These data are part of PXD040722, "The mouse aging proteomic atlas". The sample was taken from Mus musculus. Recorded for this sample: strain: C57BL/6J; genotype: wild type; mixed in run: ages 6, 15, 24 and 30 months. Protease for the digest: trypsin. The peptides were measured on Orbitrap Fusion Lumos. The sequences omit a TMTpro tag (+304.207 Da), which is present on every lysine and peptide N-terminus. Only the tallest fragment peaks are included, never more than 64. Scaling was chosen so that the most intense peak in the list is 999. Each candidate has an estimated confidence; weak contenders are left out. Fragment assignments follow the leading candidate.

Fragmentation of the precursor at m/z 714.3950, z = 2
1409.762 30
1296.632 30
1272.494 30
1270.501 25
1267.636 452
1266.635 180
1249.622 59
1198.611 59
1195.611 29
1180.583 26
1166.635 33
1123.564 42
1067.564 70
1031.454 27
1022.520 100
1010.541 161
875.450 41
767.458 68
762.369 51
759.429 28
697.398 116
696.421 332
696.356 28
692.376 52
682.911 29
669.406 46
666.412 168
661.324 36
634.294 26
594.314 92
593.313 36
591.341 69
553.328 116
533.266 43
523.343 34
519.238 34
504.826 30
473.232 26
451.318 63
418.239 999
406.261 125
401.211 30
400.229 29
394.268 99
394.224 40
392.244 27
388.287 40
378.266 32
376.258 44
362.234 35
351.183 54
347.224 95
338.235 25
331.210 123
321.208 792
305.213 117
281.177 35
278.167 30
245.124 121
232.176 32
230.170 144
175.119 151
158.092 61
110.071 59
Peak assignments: 175.119: y1 +R, 418.239: y4 +GVS, 533.266: y5 +D, 661.324: y6 +Q, 762.369: y7 +T, 875.450: y8 +L, 1022.520: y9 +F, 406.261: b1 +T, 553.328: b2 +F, 666.412: b3 +L, 767.458: b4 +T, 1010.541: b6 +QD, 1067.564: b7 +G, 1166.635: b8 +V, 158.092: y1-NH3, 245.124: y2-NH3, 400.229: y4-H2O, 401.211: y4-NH3, 378.266: a1, 305.213: whole tag
Putative peptide: TFLTQDGVSR [99%]
Mods: only the fixed ones
Formula: C56[13C]7H103N15[15N]2O20
Cleavages seen: 9 of 9
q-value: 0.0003
Protein match: Beta-1,4-mannosyl-glycoprotein 4-beta-N-acetylglucosaminyltransferase (Mgat3, Q10470)
Position in protein: 298-307
Observed mass: 1426.775 Da